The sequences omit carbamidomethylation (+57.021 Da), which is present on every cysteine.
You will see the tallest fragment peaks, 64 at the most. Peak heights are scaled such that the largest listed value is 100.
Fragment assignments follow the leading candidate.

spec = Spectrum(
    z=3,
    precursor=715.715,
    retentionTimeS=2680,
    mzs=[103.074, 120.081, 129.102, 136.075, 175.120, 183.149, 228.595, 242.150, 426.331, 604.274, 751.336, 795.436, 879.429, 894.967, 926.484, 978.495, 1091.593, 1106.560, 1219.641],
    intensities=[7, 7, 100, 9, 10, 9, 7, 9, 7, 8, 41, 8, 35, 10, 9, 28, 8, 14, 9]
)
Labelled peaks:
* 175.120 = y1 +R
* 604.274 = y5
* 751.336 = y6 +F
* 879.429 = y7 +K
* 978.495 = y8 +V
* 1106.560 = y9 +Q
* 1219.641 = y10 +L
* 894.967 = y15²⁺
* 926.484 = b8
* 242.150 = internal-QL
* 120.081 = Imm-F
Best candidate: KVEAQLQELQVKFNEGER
Probability: 90%
Runners-up: none found
Mods: none
Matched intensity: 54%
Backbone bonds with an ion: 8 of 17
Protein match: Myosin-9 (MYH9, P35579)
Measured neutral mass: 2144.123 Da
Residues the ladder does not order: K1-E3, A4-E8, N14-E17

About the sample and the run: Biological source: Homo sapiens. The sample: run type: fraction series; material: kidney cortex biopsy, pooled; fraction: gel slice 05. Proteins were cut into peptides with trypsin. The peptides were measured on Q Exactive HF.